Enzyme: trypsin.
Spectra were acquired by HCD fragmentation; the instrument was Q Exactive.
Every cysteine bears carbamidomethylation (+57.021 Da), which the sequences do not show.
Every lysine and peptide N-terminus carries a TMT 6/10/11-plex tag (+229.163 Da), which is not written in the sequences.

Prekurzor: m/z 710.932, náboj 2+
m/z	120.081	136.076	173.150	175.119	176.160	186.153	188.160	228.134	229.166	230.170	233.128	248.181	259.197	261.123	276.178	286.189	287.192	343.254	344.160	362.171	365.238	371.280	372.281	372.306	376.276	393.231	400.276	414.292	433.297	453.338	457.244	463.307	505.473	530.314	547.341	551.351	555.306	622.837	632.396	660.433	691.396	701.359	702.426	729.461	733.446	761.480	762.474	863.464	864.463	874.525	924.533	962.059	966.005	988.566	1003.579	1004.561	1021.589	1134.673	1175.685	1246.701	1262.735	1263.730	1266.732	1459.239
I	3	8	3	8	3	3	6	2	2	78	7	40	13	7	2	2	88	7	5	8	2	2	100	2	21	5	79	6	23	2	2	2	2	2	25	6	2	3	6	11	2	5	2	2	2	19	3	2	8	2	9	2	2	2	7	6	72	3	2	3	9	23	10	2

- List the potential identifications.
  1. GIPYTLNGK	0.99

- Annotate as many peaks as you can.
  imm(Y) 136.08, int(LN) 228.13, intact tag 230.17, int(PY-CO) 233.13, a1 259.20, int(PY) 261.12, b1 287.19, int(PYT-H2O) 344.16, int(PYT) 362.17, a2 372.28, y1 376.28, b2 400.28, y2 433.30, y3-NH3 530.31, y3 547.34, prec-NH3++ 702.43, b6 874.53, y6 924.53, b7 988.57, y7-H2O 1003.58, y7-NH3 1004.56, y7 1021.59, y8 1134.67

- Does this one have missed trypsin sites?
  None.

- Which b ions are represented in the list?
  b1, b2, b6 and b7.

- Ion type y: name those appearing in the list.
  y1, y2, y3, y6, y7 and y8.

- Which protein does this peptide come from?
  Acetoacetyl-CoA synthetase (AACS, Q86V21), residues 625 to 633.